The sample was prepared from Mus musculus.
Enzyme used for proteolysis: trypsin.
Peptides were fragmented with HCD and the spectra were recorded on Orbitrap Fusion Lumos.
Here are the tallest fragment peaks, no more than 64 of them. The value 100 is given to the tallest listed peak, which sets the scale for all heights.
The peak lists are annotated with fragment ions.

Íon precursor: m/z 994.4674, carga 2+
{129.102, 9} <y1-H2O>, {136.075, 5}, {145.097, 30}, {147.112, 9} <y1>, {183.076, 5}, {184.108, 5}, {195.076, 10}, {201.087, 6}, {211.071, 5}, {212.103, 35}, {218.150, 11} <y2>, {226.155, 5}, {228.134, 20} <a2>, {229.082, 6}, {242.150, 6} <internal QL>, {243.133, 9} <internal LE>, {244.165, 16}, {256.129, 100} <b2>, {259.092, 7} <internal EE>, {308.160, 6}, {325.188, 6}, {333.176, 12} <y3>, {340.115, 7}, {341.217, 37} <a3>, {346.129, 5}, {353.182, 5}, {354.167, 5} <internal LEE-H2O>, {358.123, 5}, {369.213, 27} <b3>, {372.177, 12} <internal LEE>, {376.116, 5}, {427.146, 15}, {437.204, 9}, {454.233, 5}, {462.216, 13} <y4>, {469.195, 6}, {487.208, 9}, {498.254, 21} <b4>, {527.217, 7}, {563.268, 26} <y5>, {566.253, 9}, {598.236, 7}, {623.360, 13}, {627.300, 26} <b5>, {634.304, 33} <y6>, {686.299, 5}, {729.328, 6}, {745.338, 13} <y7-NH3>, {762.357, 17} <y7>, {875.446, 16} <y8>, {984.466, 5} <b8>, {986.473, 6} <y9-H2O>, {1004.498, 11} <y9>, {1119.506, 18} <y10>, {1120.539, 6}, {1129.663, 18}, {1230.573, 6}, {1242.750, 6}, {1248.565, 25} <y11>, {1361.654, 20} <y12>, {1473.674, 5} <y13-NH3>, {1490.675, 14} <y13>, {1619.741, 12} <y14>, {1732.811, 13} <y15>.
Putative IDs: {"[+26.0157]-TQLEELEDELQATEDAK": "80%"}